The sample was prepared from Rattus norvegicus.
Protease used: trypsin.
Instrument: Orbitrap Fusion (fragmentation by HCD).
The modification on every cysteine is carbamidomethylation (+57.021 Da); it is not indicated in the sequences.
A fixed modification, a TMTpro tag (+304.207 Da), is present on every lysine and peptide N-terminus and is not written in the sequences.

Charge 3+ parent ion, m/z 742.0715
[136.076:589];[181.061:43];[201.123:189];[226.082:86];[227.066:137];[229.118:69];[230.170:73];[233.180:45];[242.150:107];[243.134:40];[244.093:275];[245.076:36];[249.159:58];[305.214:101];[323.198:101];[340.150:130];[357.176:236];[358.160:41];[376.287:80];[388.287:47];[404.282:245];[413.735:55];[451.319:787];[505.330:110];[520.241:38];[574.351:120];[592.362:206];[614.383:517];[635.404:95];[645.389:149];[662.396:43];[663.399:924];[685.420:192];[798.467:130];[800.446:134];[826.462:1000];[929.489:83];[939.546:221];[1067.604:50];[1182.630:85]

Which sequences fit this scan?
- VTSAYLQDIEDAYK	99%

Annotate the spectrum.
451.319 y1, 614.383 y2, 685.420 y3, 800.446 y4, 929.489 y5, 404.282 b1, 505.330 b2, 592.362 b3, 663.399 b4, 826.462 b5, 939.546 b6, 1067.604 b7, 1182.630 b8, 574.351 b3-H2O, 645.389 b4-H2O, 376.287 a1, 635.404 a4, 798.467 a5, 201.123 internal DI-CO, 227.066 internal ED-H2O, 229.118 internal DI, 242.150 internal LQ, 243.134 internal IE, 244.093 internal QD, 245.076 internal ED, 340.150 internal DIE-H2O, 357.176 internal LQD, 358.160 internal DIE, 520.241 internal YLQD, 136.076 imm Y, 305.214 tag ion